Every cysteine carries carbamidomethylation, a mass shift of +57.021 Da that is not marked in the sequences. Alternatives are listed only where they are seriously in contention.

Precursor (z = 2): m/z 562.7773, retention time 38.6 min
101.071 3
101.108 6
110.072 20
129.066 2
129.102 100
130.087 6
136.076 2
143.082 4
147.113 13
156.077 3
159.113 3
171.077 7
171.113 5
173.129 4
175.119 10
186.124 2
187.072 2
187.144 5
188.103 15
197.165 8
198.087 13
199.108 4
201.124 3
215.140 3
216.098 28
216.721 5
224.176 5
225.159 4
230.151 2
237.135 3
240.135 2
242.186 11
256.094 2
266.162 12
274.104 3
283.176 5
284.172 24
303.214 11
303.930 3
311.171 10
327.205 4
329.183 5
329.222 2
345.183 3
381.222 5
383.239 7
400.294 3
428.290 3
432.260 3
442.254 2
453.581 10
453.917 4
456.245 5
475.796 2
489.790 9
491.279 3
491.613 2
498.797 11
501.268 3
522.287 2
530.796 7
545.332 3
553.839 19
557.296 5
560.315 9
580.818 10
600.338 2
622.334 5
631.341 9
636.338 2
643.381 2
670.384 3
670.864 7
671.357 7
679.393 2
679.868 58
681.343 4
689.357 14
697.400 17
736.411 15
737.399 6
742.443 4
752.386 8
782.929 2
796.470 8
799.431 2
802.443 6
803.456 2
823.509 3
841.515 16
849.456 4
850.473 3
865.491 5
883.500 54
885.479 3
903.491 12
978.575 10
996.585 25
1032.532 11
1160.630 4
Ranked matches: {"ADSVAWNPHK": "90%"}
Monoisotopic mass: 1123.5411 Da
Precursor error: -0.9 ppm
Intensity explained: 24%
Precursor neutral mass: 1123.540 Da
Residues the ladder does not order: A1-D2, W6-N7
Peak labels: 101.11 (immonium K), 110.07 (immonium H), 129.10 (y1-H2O), 130.09 (y1-NH3), 147.11 (y1), 187.07 (b2), 256.09 (b3-H2O), 266.16 (y2-H2O), 274.10 (b3), 284.17 (y2), 381.22 (y3), 681.34 (y5), 752.39 (y6)
Another precursor seems to contribute: KLSVSQVVHK (2+), giving 242.19 (b2), 329.22 (b3), 383.24 (y3), 428.29 (b4), 643.38 (b6), 697.40 (y6), 742.44 (b7), 796.47 (y7), 841.52 (b8), 883.50 (y8), 978.58 (b9), 996.59 (y9)

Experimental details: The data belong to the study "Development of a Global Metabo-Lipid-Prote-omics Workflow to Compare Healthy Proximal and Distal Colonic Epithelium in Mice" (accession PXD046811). The sample analysed here came from Mus musculus. Sample conditions: genotype: wild type; health: healthy. Protease used: trypsin. Fragmentation was carried out by HCD, with Q Exactive HF-X as the instrument.